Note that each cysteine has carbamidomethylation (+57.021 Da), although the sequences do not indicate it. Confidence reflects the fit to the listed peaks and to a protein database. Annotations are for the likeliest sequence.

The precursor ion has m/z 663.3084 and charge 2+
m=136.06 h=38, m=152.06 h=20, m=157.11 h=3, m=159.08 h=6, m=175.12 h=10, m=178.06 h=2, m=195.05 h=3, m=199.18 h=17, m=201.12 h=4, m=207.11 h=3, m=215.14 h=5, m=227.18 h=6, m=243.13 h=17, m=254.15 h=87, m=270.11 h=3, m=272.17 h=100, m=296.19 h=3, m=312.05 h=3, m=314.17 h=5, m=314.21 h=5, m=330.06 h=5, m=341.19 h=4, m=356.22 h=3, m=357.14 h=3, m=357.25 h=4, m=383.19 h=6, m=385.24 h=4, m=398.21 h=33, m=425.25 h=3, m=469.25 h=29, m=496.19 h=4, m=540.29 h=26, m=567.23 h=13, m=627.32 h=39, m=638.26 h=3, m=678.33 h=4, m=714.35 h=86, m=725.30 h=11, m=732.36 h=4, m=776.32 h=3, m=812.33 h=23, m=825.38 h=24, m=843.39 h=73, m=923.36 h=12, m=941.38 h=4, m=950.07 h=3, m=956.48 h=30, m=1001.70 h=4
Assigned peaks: 175.12: y1 +R | 272.17: y2 +P | 496.19: y4 +GS[Phospho] | 567.23: y5 +A | 638.26: y6 +A | 725.30: y7 +S | 812.33: y8 +S | 941.38: y9 +E | 159.08: b2 +AS | 385.24: b4 +LL | 398.21: y4-H3PO4 | 469.25: y5-H3PO4 | 540.29: y6-H3PO4 | 627.32: y7-H3PO4 | 714.35: y8-H3PO4 | 843.39: y9-H3PO4 | 923.36: y9-H2O | 254.15: b3-H2O | 956.48: b11-H3PO4 | 357.25: a4 | 199.18: internal-LL-CO | 201.12: internal-SL | 215.14: internal-LE-CO | 227.18: internal-LL | 243.13: internal-LE | 314.21: internal-SLL | 356.22: internal-LLE
Proposed sequence: ASLLESSAAGS[Phospho]PR, probability 0.99
Modified residues: phosphorylation on S11
Theoretical neutral mass: 1324.6024 Da
Error: -0.1 ppm
Intensity explained: 82%
Cleavages seen: 9 of 12
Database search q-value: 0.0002
Protein match: A-kinase anchor protein 5 (Akap5, D3YVF0)
Taxon: Mus musculus
Observed mass: 1324.602 Da
Order not shown by the fragments: A1-S2, G10-S11

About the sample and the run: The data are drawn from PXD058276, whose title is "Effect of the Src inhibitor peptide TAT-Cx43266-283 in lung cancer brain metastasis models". In terms of species, the sample is from Mus musculus. Recorded for this sample: extract: phosphopeptides (titanium dioxide enrichment). enzyme=trypsin. The peptides were measured on Q Exactive.